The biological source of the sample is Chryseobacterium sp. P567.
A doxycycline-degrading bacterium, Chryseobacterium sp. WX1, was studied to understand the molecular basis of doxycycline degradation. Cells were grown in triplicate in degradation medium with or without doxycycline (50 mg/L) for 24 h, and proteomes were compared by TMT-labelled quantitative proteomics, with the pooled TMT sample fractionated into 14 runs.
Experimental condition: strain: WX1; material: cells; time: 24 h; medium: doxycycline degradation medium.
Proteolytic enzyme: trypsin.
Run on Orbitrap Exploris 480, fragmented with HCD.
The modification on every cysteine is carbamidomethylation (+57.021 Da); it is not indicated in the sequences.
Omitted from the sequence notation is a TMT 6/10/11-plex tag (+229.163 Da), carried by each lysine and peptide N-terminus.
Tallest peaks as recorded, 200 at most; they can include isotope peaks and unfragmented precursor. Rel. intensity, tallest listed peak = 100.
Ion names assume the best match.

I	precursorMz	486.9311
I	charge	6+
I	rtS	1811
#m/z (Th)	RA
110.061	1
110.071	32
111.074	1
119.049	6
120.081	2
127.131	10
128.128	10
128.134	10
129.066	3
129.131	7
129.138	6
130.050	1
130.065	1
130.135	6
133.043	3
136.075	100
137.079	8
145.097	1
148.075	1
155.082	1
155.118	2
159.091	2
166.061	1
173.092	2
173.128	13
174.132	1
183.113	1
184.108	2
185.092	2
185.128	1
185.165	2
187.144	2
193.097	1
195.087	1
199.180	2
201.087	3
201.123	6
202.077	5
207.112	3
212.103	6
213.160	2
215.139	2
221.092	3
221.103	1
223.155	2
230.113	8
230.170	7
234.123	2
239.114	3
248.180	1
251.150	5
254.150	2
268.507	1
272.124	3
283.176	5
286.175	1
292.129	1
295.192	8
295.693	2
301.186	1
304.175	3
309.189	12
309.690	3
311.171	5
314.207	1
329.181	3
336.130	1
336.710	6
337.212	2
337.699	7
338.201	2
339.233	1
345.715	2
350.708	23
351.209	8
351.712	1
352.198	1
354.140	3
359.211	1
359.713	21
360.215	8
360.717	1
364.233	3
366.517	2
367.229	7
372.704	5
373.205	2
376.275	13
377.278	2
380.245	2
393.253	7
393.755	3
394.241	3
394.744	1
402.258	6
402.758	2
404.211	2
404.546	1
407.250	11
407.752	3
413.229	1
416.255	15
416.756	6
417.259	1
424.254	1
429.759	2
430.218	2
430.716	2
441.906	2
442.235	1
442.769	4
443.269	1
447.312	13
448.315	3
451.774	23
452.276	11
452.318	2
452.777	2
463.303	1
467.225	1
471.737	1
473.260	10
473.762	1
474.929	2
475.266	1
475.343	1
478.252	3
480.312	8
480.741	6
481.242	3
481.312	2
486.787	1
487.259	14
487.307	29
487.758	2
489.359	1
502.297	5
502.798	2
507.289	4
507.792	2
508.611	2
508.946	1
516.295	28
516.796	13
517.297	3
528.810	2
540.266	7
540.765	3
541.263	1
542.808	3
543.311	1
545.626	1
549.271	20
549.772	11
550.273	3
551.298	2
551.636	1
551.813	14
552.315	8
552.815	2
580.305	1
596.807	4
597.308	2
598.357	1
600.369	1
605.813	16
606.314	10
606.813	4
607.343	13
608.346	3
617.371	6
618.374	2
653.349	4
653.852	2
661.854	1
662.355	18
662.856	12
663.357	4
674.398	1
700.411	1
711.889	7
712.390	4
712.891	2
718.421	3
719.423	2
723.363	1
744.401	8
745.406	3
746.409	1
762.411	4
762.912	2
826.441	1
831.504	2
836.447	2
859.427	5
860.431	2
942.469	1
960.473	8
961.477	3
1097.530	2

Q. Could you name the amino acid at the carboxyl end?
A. Lysine (K)

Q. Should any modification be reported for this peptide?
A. The answer is no.

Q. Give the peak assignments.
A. 376.28: y_1, 447.31: y_2, 607.34: y_3, 304.18: y_3^2, 744.40: y_4, 372.70: y_4^2, 859.43: y_5, 430.22: y_5^2, 960.47: y_6, 480.74: y_6^2, 1097.53: y_7, 549.27: y_7^2, 366.52: y_7^3, 605.81: y_8^2, 404.21: y_8^3, 662.36: y_9^2, 441.91: y_9^3, 711.89: y_10^2, 474.93: y_10^3, 762.41: y_11^2, 508.61: y_11^3, 826.44: y_13^2, 551.30: y_13^3, 367.23: b_1, 480.31: b_2, 617.37: b_3, 309.19: b_3^2, 718.42: b_4, 359.71: b_4^2, 831.50: b_5, 416.26: b_5^2, 451.77: b_6^2, 516.30: b_7^2, 551.81: b_8^2, 661.85: b_10^2, 942.47: y_6-H2O, 471.74: y_6-H2O^2, 540.27: y_7-H2O^2, 596.81: y_8-H2O^2, 653.35: y_9-H2O^2, 700.41: b_4-H2O, 350.71: b_4-H2O^2, 407.25: b_5-H2O^2, 442.77: b_6-H2O^2, 507.29: b_7-H2O^2, 542.81: b_8-H2O^2, 339.23: a_1, 452.32: a_2, 129.07: internal-GA, 145.10: internal-AT-CO, 155.08: internal-AT-H2O, 173.09: internal-AT, 173.13: internal-TV-CO, 183.11: internal-TV-H2O, 185.13: internal-LA, 185.17: internal-VI-CO, 187.14: internal-TL-CO, 193.10: internal-YG-CO, 201.09: internal-AE, 201.12: internal-TV, 212.10: internal-GAT-H2O, 213.16: internal-VI, 215.14: internal-TL, 221.09: internal-YG, 221.10: internal-HT-H2O, 223.16: internal-IH-CO, 230.11: internal-GAT, 239.11: internal-HT, 251.15: internal-IH, 272.12: internal-AEA, 286.18: internal-TLA, 292.13: internal-AYG, 314.21: internal-TVI, 329.18: internal-GATV, 336.13: internal-HTD-H2O, 352.20: internal-IHT, 354.14: internal-HTD, 364.23: internal-ILH, 463.30: internal-VILH, 467.23: internal-LHTD, 110.07: imm H, 133.04: imm C(cam), 136.08: imm Y, 230.17: whole tag, 127.13: reporter ion, 128.13: reporter ion, 128.13: reporter ion, 129.13: reporter ion, 129.14: reporter ion, 130.14: reporter ion, 111.07: imm H isotope, 137.08: imm Y isotope, 174.13: internal-TV-CO isotope, 309.69: b_3^2 isotope, 351.21: b_4-H2O^2 isotope, 351.71: b_4-H2O^2 2nd isotope, 360.22: b_4^2 isotope, 360.72: b_4^2 2nd isotope, 373.21: y_4^2 isotope, 377.28: y_1 isotope, 404.55: y_8^3 isotope, 407.75: b_5-H2O^2 isotope, 416.76: b_5^2 isotope, 417.26: b_5^2 2nd isotope, 443.27: b_6-H2O^2 isotope, 448.32: y_2 isotope, 452.28: b_6^2 isotope, 452.78: b_6^2 2nd isotope, 475.27: y_10^3 isotope, 481.24: y_6^2 isotope, 481.31: b_2 isotope, 507.79: b_7-H2O^2 isotope, 508.95: y_11^3 isotope, 516.80: b_7^2 isotope, 517.30: b_7^2 2nd isotope, 540.77: y_7-H2O^2 isotope, 541.26: y_7-H2O^2 2nd isotope, 543.31: b_8-H2O^2 isotope, 549.77: y_7^2 isotope, 550.27: y_7^2 2nd isotope, 551.64: y_13^3 isotope, 552.32: b_8^2 isotope, 552.82: b_8^2 2nd isotope, 597.31: y_8-H2O^2 isotope, 606.31: y_8^2 isotope, 606.81: y_8^2 2nd isotope, 608.35: y_3 isotope, 618.37: b_3 isotope, 653.85: y_9-H2O^2 isotope, 662.86: y_9^2 isotope, 663.36: y_9^2 2nd isotope, 712.39: y_10^2 isotope, 712.89: y_10^2 2nd isotope, 719.42: b_4 isotope, 745.41: y_4 isotope, 746.41: y_4 2nd isotope, 762.91: y_11^2 isotope, 860.43: y_5 isotope, 961.48: y_6 isotope

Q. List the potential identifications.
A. HIHTLAEAYGATVILHTDHCAK (confident, 99%)